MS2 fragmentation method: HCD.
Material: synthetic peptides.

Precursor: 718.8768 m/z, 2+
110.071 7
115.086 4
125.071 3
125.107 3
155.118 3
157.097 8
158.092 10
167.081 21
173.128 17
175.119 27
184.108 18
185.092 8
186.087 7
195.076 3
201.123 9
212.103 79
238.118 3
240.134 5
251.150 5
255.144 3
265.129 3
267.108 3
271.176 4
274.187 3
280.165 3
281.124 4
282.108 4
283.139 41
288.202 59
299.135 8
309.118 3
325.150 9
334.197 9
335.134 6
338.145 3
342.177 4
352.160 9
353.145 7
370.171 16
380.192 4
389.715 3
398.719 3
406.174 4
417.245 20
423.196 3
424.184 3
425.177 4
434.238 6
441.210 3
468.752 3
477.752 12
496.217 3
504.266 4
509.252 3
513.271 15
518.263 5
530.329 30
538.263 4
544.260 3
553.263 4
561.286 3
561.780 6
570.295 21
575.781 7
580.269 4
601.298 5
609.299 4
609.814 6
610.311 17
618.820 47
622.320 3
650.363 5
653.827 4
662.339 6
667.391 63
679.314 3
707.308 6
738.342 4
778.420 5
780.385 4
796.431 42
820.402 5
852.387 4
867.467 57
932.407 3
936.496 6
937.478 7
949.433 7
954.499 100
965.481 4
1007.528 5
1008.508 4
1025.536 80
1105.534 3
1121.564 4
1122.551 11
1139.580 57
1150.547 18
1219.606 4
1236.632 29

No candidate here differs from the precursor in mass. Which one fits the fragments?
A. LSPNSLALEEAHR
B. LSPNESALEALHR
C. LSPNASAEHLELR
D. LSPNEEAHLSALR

C - LSPNASAEHLELR.

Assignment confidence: 99%
Fragment ions:
110.071 → Imm-H
157.097 → int. SP-CO
158.092 → y1-NH3
167.081 → int. SP-H2O
173.128 → a2
175.119 → y1
184.108 → int. PN-CO
185.092 → int. SP
186.087 → int. NA
201.123 → b2
212.103 → int. PN
251.150 → int. HL
267.108 → int. EH
271.176 → y2-NH3
280.165 → b3-H2O
281.124 → int. SPN-H2O
283.139 → int. PNA
288.202 → y2
299.135 → int. SPN
338.145 → int. AEH
370.171 → int. SPNA
380.192 → int. EHL
389.715 → y6-H2O 2+
398.719 → y6 2+
417.245 → y3
425.177 → int. SAEH
434.238 → y7 2+
441.210 → int. PNASA
468.752 → y8-H2O 2+
477.752 → y8 2+
504.266 → y9-H2O 2+
513.271 → y9 2+
530.329 → y4
553.263 → b6-NH3
561.286 → y10-H2O 2+
561.780 → y10-NH3 2+
609.814 → y11-H2O 2+
610.311 → y11-NH3 2+
618.820 → y11 2+
650.363 → y5-NH3
653.827 → y12-NH3 2+
662.339 → y12 2+
667.391 → y5
778.420 → y6-H2O
796.431 → y6
867.467 → y7
936.496 → y8-H2O
937.478 → y8-NH3
954.499 → y8
1007.528 → y9-H2O
1008.508 → y9-NH3
1025.536 → y9
1121.564 → y10-H2O
1122.551 → y10-NH3
1139.580 → y10
1219.606 → y11-NH3
1236.632 → y11